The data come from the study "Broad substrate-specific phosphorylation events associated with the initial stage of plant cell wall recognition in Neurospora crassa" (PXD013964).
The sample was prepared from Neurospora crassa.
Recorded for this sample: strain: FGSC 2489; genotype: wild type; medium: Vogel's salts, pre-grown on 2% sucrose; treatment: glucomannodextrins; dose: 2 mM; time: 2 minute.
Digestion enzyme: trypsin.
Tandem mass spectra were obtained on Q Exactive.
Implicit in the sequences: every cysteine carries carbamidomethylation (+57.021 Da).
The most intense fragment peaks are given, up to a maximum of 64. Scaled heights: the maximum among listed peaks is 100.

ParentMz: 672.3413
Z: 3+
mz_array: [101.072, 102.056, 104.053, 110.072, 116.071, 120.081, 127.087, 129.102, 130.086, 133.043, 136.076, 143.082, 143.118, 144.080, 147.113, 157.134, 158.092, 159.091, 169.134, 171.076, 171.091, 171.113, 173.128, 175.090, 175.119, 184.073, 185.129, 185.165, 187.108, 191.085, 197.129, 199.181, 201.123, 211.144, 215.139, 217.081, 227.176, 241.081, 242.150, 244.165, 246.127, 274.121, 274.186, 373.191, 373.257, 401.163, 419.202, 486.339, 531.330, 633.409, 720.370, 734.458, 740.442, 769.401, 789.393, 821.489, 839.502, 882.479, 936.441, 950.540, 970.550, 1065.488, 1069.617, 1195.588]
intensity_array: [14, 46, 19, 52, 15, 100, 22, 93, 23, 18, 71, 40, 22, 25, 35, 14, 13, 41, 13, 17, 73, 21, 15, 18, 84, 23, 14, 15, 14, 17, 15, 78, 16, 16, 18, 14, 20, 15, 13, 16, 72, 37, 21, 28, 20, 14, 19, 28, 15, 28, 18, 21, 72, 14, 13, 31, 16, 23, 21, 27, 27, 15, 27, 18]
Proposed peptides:
1) RFDLSTSEEESTFLVVR | 0.99
Mods: none
Molecular formula: C88H139N23O31
Precursor neutral mass: 2014.002 Da
Labelled peaks:
imm. E: 102.06
imm. F: 120.08
b2-NH3++: 144.08
y1-NH3: 158.09
y1: 175.12
y2: 274.19
y3: 373.26
b3: 419.20
y4: 486.34
y5: 633.41
b6: 720.37
y6: 734.46
b7-H2O: 789.39
y7: 821.49
b8: 936.44
y8: 950.54
b9: 1065.49